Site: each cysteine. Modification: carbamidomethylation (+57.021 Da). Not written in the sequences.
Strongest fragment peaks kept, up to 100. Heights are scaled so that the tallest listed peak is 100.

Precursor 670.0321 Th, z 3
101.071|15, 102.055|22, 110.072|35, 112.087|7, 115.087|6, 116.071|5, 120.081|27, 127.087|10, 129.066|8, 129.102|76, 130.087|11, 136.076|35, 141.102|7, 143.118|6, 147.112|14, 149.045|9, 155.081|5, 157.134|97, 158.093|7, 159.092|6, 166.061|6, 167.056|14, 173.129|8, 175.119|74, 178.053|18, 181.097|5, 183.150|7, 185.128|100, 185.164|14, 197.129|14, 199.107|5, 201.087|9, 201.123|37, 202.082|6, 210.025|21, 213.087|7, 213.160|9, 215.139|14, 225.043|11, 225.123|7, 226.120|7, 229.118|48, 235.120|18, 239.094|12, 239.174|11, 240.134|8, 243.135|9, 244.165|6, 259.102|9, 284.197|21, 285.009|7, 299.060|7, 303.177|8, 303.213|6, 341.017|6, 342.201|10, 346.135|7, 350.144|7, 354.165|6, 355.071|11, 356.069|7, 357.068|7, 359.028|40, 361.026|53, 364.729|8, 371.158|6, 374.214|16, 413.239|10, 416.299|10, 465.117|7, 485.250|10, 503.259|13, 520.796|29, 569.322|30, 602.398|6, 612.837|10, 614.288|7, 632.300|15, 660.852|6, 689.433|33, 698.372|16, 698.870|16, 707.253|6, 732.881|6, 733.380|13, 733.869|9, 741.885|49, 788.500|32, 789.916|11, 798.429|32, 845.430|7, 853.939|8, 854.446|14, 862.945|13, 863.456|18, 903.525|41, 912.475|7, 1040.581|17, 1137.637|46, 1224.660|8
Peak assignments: 175.119 [y1 +R], 303.213 [y2 +K], 416.299 [y3 +L], 602.398 [y5 +SV], 689.433 [y6 +S], 788.500 [y7 +V], 903.525 [y8 +D], 1040.581 [y9 +H], 520.796 [y9(2+)], 1137.637 [y10 +P], 569.322 [y10(2+)], 1224.660 [y11 +S], 612.837 [y11(2+)], 698.372 [y13(2+) +GN], 741.885 [y14(2+) +S], 798.429 [y15(2+) +L], 862.945 [y16(2+) +E], 912.475 [y17(2+) +V], 185.128 [b2 +AL], 284.197 [b3 +V], 413.239 [b4 +E], 158.093 [y1-NH3], 660.852 [y12-H2O(2+)], 732.881 [y14-H2O(2+)], 733.380 [y14-NH3(2+)], 789.916 [y15-NH3(2+)], 853.939 [y16-H2O(2+)], 157.134 [a2], 173.129 [int LS-CO], 185.164 [int LV-CO], 201.123 [int LS], 202.082 [int NS], 213.160 [int LV], 215.139 [int EL-CO], 225.123 [int EL-H2O], 229.118 [int VE], 235.120 [int PH], 243.135 [int EL], 259.102 [int SGN], 342.201 [int LVE], 346.135 [int SGNS], 350.144 [int PHD], 102.055 [E immonium], 110.072 [H immonium], 112.087 [R-NH3 immonium], 698.870 [y13(2+) 13C], 854.446 [y16-H2O(2+) 13C]
Sequence: ALVELSGNSPHDVSSVLKR 0.99
Molecular formula: C86H146N26O29
Matched intensity: 60%
Cleavages seen: 15 of 18
Measured neutral mass: 2007.074 Da
Order taken from the database: A1-L2, G7-N8, S15-V16

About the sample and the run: Origin (species): Homo sapiens. Conditions of this sample: material: peripheral blood mononuclear cells; treatment: inflammatory stimulation; extract: cytoplasmic protein fraction; method: Q Exactive, shotgun LC-MS/MS. enzyme=trypsin. For these spectra the fragmentation method was HCD.